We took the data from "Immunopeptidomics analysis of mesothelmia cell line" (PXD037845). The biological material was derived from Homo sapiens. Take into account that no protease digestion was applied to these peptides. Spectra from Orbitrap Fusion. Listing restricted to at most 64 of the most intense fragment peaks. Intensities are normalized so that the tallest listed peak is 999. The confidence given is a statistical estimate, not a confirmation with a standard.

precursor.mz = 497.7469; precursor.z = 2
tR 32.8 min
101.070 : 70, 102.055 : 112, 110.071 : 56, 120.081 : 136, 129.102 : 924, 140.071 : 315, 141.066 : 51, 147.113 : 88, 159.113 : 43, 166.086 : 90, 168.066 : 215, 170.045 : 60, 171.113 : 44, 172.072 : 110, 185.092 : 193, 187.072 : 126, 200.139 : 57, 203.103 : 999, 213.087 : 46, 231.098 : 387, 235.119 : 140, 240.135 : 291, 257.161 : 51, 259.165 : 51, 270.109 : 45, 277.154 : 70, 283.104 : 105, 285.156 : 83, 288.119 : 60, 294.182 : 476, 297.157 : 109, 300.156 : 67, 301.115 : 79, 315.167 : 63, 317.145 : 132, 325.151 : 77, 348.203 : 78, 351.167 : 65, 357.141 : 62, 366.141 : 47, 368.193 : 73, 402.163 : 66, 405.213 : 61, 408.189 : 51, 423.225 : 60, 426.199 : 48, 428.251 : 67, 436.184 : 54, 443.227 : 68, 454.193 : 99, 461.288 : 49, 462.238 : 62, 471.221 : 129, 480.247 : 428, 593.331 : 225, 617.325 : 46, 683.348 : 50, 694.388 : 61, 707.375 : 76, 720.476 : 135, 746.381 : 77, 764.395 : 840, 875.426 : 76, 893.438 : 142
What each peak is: imm(E) 102.055, imm(F) 120.081, y1 166.086, int(IG) 171.113, int(GN) 172.072, int(EG) 187.072, a2 203.103, b2-H2O 213.087, b2 231.098, b3-H2O 270.109, y2-NH3 277.154, int(EGN-H2O) 283.104, int(GNI) 285.156, b3 288.119, y2 294.182, int(GEK-H2O) 297.157, int(IGE) 300.156, int(EGN) 301.115, int(GEK) 315.167, b4 402.163, y3-H2O 405.213, y3 423.225, int(IGEK) 428.251, y4-H2O 462.238, y4 480.247, y5 593.331, y6 707.375, y7-H2O 746.381, y7 764.395, y8-H2O 875.426, y8 893.438
Possible peptides:
1. TEGNIGEKF	0.99
Modified residues: none | Molecular formula: C43H67N11O16 | Calculated mass: 993.4767 Da | Intensity explained: 58% | Backbone bonds with an ion: 8 of 8 | Neutral mass: 993.479 Da | Order taken from the database: none